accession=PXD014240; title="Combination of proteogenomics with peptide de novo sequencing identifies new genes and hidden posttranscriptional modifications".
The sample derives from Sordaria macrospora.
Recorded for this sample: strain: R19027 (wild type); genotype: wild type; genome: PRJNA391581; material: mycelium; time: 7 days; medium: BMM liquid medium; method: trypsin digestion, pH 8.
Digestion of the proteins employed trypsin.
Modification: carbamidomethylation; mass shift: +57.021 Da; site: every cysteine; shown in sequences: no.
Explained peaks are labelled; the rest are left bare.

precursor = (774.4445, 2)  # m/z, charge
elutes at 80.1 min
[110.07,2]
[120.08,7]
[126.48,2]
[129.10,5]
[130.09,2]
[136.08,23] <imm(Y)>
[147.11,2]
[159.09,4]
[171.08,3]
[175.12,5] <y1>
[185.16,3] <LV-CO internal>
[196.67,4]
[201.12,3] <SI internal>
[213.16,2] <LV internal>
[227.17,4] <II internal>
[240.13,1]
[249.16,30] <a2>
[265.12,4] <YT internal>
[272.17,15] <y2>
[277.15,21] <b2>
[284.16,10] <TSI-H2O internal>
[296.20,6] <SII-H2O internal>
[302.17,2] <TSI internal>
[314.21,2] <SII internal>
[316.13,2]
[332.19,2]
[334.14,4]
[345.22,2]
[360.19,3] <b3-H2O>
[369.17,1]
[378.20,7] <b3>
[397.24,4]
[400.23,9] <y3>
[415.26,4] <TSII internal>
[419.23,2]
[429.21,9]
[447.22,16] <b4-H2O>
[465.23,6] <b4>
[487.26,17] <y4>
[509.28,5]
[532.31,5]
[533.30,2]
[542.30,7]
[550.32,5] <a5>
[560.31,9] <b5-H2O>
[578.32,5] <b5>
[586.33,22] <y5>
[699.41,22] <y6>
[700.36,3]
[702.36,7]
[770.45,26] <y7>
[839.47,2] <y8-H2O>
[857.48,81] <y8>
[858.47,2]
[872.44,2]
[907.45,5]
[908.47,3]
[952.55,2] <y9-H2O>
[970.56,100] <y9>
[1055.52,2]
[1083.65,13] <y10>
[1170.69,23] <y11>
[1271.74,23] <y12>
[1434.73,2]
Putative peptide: LYTSIISALVSQPR
Match confidence: secure
Calculated mass: 1546.8719 Da
Intensity explained: 84%
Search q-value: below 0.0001
Protein: CASTOR ACT domain-containing protein (SMACR_06586, A0A8S9A018)